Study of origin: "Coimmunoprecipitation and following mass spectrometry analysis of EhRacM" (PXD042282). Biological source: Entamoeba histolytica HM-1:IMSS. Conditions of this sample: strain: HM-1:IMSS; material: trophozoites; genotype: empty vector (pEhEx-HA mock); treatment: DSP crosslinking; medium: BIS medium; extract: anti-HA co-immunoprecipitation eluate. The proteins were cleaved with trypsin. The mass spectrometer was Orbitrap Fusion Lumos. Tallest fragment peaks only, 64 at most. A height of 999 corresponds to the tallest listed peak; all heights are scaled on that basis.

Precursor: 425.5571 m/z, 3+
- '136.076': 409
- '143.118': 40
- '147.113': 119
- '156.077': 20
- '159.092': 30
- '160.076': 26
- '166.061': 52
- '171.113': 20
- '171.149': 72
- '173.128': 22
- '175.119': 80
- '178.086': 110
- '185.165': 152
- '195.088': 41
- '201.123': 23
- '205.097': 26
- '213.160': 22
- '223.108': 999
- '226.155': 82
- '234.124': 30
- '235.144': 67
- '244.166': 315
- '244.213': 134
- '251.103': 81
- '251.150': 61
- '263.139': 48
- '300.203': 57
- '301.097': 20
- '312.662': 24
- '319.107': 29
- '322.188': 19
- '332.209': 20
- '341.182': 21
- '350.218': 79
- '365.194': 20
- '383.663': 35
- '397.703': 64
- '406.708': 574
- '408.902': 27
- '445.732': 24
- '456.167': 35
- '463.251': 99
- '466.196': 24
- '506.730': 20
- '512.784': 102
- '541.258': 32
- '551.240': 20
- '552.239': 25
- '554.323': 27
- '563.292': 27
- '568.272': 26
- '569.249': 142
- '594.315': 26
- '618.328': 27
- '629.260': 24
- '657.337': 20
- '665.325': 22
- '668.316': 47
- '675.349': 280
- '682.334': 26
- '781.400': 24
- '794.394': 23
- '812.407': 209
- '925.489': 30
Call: SYVIHGTC[Carbamidomethyl]LPK
Probability correct: 0.99
Molecular formula: C57H91N15O16S | Theoretical neutral mass: 1273.6489 Da | Error: +0.5 ppm | Matched intensity: 74% | Bond coverage: 8 of 10 | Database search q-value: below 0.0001 | Protein's organism: Entamoeba histolytica | Neutral mass: 1273.649 Da
Annotation: [(223.11, "a2"), (406.71, "y7^2"), (136.08, "imm(Y)"), (244.17, "y2"), (675.35, "y6"), (812.41, "y7"), (185.17, "internal VI-CO"), (147.11, "y1"), (512.78, "y9^2"), (463.25, "b4"), (226.16, "y2-H2O"), (251.10, "b2"), (350.22, "internal VIH"), (235.14, "internal YV-CO"), (397.70, "y7-H2O^2"), (251.15, "internal IH"), (263.14, "internal YV"), (195.09, "internal HG"), (456.17, "internal HGTC[Carbamidomethyl]"), (925.49, "y8"), (319.11, "internal GTC[Carbamidomethyl]"), (618.33, "y5"), (594.32, "y10^2"), (794.39, "y7-H2O"), (213.16, "internal VI"), (301.10, "internal GTC[Carbamidomethyl]-H2O"), (657.34, "b6")]